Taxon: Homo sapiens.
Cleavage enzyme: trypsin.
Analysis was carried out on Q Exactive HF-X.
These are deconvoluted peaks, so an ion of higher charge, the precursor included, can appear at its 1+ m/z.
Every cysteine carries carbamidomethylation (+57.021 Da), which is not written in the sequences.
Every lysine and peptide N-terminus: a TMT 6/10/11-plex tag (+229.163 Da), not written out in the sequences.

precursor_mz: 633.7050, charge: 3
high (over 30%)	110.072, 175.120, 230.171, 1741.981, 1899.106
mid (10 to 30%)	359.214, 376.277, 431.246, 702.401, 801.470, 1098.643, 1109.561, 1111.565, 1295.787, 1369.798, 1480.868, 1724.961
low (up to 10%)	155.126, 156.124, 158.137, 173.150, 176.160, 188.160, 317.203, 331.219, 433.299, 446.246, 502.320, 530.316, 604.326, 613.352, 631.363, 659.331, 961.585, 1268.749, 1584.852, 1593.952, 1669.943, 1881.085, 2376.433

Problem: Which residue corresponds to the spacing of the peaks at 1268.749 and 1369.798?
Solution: For a gap of 101.049, the match is threonine (T), with residue mass 101.048.

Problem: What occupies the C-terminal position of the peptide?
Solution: Arginine, symbol R.

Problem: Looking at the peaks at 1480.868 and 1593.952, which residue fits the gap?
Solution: For a gap of 113.084, the match is leucine or isoleucine (L/I), with residue mass 113.084.

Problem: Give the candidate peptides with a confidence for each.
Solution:
1. SNVTAVHKANIMR | 99%

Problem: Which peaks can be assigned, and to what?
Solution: y(1) +R (175.12), y(5) (604.33), y(6) +K (961.59), y(7) +H (1098.64), y(9) +AV (1268.75), y(10) +T (1369.80), b(1) +S (317.20), b(2) +N (431.25), b(3) +V (530.32), b(4) +T (631.36), b(5) +A (702.40), b(6) +V (801.47), b(8) +HK (1295.79), b(10) +AN (1480.87), b(11) +I (1593.95), b(4)-H2O (613.35), a(3) (502.32), precursor (1899.11), immonium H (110.07), cleaved tag (230.17)

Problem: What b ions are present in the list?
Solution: b1, b2, b3, b4, b5, b6, b8, b10 and b11.

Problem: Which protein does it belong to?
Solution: Isocitrate dehydrogenase [NAD] subunit alpha, mitochondrial (IDH3A, P50213), residues 193 to 205.

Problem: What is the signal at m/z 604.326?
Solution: At m/z 604.326 the ion is y(5), which denotes the last 5 residues (ANIMR), charge 1+.